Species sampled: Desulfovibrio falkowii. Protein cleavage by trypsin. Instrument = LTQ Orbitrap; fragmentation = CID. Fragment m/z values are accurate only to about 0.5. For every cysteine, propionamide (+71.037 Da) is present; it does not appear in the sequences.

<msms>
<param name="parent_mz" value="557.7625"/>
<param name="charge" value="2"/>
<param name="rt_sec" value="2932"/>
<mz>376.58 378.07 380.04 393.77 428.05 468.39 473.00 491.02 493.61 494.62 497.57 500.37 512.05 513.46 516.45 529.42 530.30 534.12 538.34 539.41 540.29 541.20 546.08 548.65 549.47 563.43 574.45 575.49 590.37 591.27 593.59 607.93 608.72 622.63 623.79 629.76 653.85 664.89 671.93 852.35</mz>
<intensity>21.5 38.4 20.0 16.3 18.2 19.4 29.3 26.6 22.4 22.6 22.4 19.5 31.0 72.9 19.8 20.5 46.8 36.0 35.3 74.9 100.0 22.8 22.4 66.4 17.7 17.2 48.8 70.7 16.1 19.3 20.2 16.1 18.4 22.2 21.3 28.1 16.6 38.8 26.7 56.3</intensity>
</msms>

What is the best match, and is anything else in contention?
{"FDDYTGQLR": "almost certain, 98%"}

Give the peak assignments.
b3 at 378.07, parent-H2O++ at 548.65, y5 at 574.45, y7 at 852.35

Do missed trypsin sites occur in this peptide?
Missed sites: 0.